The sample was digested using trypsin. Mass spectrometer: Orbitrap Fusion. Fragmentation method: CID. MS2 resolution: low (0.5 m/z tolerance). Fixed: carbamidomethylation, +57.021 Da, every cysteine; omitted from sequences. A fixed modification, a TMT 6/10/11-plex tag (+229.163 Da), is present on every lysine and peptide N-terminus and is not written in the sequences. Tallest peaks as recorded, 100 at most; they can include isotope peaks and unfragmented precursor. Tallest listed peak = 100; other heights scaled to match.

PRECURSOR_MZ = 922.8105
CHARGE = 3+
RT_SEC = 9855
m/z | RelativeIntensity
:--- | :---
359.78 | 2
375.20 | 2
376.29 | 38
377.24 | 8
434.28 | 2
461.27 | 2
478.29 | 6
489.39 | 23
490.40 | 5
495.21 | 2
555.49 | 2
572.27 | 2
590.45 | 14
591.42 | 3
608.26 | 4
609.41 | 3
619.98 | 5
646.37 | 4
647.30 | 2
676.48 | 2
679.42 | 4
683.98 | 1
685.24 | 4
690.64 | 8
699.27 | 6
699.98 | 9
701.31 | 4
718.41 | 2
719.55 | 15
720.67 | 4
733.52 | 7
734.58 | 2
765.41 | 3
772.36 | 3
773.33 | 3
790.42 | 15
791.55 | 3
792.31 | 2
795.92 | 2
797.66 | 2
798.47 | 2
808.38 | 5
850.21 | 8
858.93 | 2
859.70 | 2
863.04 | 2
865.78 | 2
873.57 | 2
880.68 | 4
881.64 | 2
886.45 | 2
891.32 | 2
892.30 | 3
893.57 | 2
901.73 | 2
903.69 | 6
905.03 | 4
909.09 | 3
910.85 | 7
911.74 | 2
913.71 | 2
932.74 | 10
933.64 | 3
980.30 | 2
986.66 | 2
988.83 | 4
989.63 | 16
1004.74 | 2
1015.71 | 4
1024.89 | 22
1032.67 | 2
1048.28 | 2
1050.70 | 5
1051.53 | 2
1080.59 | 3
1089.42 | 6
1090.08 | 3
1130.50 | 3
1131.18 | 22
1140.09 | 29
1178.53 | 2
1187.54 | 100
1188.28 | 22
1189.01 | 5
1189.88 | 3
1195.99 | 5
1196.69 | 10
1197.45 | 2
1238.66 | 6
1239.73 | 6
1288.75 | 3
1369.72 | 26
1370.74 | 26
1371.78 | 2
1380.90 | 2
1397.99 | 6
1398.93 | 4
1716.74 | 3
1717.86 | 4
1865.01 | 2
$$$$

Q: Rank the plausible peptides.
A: FTPASFNDEMPSYFLAETLK
Match confidence: 99%

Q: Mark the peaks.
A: 376.29 is y1, 478.29 is b2, 489.39 is y2, 490.40 is y2 isotope, 590.45 is y3, 591.42 is y3 isotope, 646.37 is b4, 647.30 is b4 isotope, 719.55 is y4, 720.67 is y4 isotope, 733.52 is b5, 734.58 is b5 isotope, 790.42 is y5, 791.55 is y5 isotope, 850.21 is b13-H2O++, 858.93 is b13++, 903.69 is y6, 932.74 is b14++, 1024.89 is b16++, 1050.70 is y7, 1051.53 is y7 isotope, 1238.66 is b9, 1369.72 is b10, 1370.74 is b10 isotope, 1716.74 is b13

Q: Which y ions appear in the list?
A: y1, y2, y3, y4, y5, y6 and y7.

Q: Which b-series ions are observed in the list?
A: b2, b4, b5, b9, b10, b13, b14 and b16.